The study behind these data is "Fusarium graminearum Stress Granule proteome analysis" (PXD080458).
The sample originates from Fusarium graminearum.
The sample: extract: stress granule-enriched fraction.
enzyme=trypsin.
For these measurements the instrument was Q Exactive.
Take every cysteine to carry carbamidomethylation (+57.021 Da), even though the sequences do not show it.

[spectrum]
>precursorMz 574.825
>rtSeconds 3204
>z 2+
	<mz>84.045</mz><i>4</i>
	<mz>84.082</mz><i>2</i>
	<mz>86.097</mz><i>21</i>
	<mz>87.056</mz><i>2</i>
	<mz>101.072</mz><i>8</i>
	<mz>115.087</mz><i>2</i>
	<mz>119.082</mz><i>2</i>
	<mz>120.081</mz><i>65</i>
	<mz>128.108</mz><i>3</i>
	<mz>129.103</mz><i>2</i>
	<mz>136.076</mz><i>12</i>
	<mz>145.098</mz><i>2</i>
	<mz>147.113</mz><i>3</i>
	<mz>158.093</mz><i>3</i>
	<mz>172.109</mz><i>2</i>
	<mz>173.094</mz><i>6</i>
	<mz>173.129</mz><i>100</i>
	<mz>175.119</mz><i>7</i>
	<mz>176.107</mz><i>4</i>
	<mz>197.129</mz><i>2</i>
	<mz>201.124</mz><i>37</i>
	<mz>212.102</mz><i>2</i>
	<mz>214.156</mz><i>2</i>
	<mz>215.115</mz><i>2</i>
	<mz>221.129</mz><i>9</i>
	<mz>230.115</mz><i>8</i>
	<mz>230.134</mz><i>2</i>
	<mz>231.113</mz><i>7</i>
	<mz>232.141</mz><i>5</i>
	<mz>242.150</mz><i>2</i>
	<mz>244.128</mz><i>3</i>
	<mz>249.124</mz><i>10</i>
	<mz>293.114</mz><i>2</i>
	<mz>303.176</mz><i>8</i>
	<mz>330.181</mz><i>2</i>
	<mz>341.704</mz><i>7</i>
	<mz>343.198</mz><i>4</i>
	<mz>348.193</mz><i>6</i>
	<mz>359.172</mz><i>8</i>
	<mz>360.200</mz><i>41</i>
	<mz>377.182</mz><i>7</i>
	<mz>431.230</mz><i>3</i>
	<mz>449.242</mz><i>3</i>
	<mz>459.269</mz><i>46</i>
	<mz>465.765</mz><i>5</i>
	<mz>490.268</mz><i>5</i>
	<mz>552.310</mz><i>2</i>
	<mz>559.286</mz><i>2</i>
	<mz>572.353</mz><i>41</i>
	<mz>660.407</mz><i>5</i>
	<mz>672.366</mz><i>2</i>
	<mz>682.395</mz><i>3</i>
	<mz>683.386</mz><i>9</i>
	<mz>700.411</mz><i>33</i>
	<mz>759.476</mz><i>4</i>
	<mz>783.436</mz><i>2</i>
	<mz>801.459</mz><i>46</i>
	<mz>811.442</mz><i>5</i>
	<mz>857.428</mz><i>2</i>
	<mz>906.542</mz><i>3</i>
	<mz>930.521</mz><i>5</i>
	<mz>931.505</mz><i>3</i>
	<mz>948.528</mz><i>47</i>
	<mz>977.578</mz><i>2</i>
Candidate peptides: {"SIFTQLVGAGR": "99%"}
Mods: none; Chemical formula: C51H85N15O15; Calculated mass: 1147.6350 Da; Explained intensity: 87%; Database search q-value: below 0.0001; Protein's organism: Gibberella zeae; Residues whose order the peaks leave open: S1-I2
Matched peaks:
* 173.129 = a2
* 120.081 = imm. F
* 948.528 = y9
* 801.459 = y8
* 459.269 = y5
* 572.353 = y6
* 360.200 = y4
* 201.124 = b2
* 700.411 = y7
* 86.097 = imm. L/I
* 249.124 = int FT
* 221.129 = int FT-CO
* 683.386 = y7-NH3
* 303.176 = y3
* 230.115 = int TQ
* 101.072 = imm. Q
* 359.172 = int FTQ-H2O
* 377.182 = int FTQ
* 231.113 = int FT-H2O
* 175.119 = y1
* 348.193 = b3
* 465.765 = y9-H2O^2
* 232.141 = y2
* 930.521 = y9-H2O
* 84.045 = imm. Q-NH3
* 343.198 = int TQL
* 931.505 = y9-NH3
* 431.230 = b4-H2O
* 158.093 = y1-NH3
* 449.242 = b4
* 215.115 = y2-NH3
* 212.102 = int TQ-H2O
* 330.181 = b3-H2O
* 242.150 = int QL
* 214.156 = int QL-CO
* 559.286 = b5-H2O
Probable second peptide in the scan: TAAFVTAILSR, 2+, precursor 575.33. Ions: b2 173.094, b3 244.128, b5 490.268, y6 660.407, y7 759.476, y8 906.542, y9 977.578